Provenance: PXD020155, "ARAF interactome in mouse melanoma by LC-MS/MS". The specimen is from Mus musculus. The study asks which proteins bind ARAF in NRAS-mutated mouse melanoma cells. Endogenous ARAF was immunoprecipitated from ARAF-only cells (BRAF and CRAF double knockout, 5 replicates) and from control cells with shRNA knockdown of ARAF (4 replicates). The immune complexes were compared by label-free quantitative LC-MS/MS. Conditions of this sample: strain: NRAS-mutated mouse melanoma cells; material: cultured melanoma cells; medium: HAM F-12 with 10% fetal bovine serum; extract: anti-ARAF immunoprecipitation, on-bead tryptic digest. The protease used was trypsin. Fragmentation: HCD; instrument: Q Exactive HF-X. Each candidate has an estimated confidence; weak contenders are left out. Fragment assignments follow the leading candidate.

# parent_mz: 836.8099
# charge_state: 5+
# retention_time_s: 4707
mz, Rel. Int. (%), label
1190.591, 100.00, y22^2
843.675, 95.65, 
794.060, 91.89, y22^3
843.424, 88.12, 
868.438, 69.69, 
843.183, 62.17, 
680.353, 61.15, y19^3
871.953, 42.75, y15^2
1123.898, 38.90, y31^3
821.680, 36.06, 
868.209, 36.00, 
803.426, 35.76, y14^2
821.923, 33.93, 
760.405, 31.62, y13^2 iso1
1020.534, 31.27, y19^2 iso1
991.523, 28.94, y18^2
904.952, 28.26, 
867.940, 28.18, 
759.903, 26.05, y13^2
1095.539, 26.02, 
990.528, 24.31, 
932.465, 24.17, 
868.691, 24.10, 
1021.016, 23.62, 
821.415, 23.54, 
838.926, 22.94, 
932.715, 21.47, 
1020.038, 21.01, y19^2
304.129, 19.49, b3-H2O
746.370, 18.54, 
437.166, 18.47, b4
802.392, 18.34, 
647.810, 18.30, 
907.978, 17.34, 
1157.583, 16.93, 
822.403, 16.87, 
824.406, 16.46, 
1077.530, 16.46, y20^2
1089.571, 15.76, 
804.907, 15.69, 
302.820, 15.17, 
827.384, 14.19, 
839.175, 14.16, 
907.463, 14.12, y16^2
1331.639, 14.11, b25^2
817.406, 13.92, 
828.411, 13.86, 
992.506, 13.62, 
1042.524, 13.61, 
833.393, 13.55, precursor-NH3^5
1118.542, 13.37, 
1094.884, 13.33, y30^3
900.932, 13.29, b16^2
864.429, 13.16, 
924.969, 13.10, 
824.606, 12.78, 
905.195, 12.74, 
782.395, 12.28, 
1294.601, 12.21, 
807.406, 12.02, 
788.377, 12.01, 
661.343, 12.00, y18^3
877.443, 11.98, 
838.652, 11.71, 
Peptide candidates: {"SSFDQM(ox)VSGTSFQRLIPEDGPAAHSPEQVQRLIFCTGK": 0.90}
Modifications: oxidation on M6
Molecular formula: C181H283N51O59S2
Precursor error: -0.5 ppm
Bonds covered: 11 of 37
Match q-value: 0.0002
Protein match: 2-oxoglutarate dehydrogenase-like, mitochondrial (Ogdhl, E9Q7L0)
Residues: 875-912
Taxon: Mus musculus
Measured neutral mass: 4179.013 Da
Order not fixed by the main ion series: S1-D4, Q5-V7, G9-I16, P17-E18, P21-A22, P26-K38